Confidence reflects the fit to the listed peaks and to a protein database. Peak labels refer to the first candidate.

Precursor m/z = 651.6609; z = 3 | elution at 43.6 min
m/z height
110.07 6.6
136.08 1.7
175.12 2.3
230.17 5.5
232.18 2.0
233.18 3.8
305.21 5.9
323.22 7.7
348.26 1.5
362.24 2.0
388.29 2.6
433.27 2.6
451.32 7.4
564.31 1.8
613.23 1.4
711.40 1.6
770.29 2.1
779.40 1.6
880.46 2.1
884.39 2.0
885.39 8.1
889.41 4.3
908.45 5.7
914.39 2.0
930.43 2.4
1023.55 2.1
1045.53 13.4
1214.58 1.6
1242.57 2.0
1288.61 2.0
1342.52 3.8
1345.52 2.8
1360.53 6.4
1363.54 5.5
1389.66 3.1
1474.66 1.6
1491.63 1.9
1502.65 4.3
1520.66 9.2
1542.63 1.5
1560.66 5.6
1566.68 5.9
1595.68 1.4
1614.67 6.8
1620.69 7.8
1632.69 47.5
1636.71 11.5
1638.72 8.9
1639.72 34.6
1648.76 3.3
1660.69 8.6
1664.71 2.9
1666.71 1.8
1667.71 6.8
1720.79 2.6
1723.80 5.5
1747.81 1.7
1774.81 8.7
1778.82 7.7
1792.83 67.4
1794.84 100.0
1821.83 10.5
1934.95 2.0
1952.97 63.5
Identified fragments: 451.32 is y1 +K[TMTpro], 711.40 is y3 +ME, 1023.55 is y6 +PSQ, 1288.61 is y9 +GGE[Cation:Na], 1389.66 is y10 +T, 362.24 is b1 +[TMTpro]-G, 433.27 is b2 +A, 564.31 is b3 +M, 779.40 is b6 +TGG, 930.43 is b7 +E[Cation:Na], 1242.57 is b10 +PSQ, 1502.65 is b12 +ME, 1214.58 is a10, 1474.66 is a12, 1952.97 is precursor, 305.21 is tag ion
Peptide call: [TMTpro]-GAMTGGEPSQMEK[TMTpro] and a sodium ion in place of a proton (+21.982 Da), position not fixed by the fragments (low, 40%)
Neutral mass: 1951.961 Da

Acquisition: The biological material was derived from Rattus norvegicus. Conditions of this sample: material: hippocampus; time: aged (70 weeks old at start); tmt mix: ethanol gavage and water gavage rats; fraction: 21. The protein sample was treated with trypsin for digestion. Analysis was carried out on Q Exactive HF.